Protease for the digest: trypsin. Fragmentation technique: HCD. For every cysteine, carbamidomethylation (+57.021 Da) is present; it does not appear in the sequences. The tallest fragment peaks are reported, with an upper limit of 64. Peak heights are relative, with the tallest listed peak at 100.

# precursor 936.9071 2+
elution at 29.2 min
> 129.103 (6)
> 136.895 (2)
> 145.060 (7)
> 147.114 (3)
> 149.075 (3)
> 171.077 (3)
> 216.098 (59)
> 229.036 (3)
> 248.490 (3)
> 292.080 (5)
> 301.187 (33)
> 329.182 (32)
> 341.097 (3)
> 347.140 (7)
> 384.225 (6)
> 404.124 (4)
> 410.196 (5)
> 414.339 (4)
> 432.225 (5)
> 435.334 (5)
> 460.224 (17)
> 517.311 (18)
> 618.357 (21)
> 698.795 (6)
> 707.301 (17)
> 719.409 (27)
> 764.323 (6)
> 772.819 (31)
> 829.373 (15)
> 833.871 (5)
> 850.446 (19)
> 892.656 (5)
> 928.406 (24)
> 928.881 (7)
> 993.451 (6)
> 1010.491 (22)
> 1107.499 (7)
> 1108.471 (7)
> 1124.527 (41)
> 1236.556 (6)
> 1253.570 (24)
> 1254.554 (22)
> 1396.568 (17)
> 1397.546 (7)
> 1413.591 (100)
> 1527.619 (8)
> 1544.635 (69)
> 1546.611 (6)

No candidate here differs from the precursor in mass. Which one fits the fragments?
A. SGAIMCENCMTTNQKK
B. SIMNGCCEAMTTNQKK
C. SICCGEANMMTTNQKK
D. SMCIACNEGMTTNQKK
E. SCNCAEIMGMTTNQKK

The answer is SGAIMCENCMTTNQKK, option A.

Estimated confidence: 0.99
Interpreted peaks: 147.114 y1 +K; 517.311 y4 +NQK; 618.357 y5 +T; 719.409 y6 +T; 850.446 y7 +M; 1010.491 y8 +C; 1124.527 y9 +N; 1253.570 y10 +E; 1413.591 y11 +C; 707.301 y11²⁺; 1544.635 y12 +M; 772.819 y12²⁺; 829.373 y13²⁺ +I; 145.060 b2 +SG; 216.098 b3 +A; 329.182 b4 +I; 460.224 b5 +M; 129.103 y1-H2O; 993.451 y8-NH3; 1107.499 y9-NH3; 1236.556 y10-NH3; 1396.568 y11-NH3; 698.795 y11-NH3²⁺; 1527.619 y12-NH3; 301.187 a4; 928.406 precursor-NH3²⁺; 292.080 int MC; 404.124 int CEN